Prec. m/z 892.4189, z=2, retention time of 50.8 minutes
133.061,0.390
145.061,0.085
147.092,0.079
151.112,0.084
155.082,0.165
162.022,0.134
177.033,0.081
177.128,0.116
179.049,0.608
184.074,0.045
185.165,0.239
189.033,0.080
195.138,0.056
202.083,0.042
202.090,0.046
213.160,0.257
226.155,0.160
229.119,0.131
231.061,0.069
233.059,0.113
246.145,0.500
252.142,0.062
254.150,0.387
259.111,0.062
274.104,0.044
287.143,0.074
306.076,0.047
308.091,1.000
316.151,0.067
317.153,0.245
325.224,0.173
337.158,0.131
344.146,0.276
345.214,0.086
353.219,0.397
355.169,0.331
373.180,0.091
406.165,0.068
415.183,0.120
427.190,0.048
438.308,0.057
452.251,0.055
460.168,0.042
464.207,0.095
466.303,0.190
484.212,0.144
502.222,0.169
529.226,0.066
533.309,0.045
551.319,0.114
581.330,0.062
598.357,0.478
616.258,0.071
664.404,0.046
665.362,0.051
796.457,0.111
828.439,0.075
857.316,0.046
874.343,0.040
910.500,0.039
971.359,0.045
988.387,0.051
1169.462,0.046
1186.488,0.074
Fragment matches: y1 = 133.06, y2 = 246.15, y3 = 345.21, y6 = 598.36, y8 = 796.46, y9 = 910.50, b2 = 231.06, b3 = 344.15, b4 = 415.18, b5 = 529.23, b6 = 616.26, b8 = 874.34, b9 = 988.39, b11 = 1186.49, y2-NH3 = 229.12, y6-NH3 = 581.33, b8-NH3 = 857.32, b9-NH3 = 971.36, b11-NH3 = 1169.46, a3 = 316.15, internal-PGV = 254.15, internal-PGVV = 353.22, internal-PTPGV = 452.25, internal-NSEE = 460.17, internal-PGVVI = 466.30, internal-PTPGVV = 551.32
Interpretation: DDIANSEENPTPGVVIN
Confidence: 0.99
Other possibilities: none found
Mods: none
Molecular formula: C74H118N20O31
Mass error: -2.2 ppm
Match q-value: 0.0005
Protein: Legumain (Lgmn, O89017)
Position in protein: 74-90
Species: Mus musculus
Observed mass: 1782.823 Da
Stretches of unproven order: P10-T11, P12-V14

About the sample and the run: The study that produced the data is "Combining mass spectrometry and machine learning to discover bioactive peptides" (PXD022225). The sample is from Mus musculus. Sample details: material: liver; strain: C57BL/KS; genotype: Lepr db/+; health: lean control; time: age 15 weeks. The analysis was done without digesting the sample with a protease. Ions fragmented via HCD.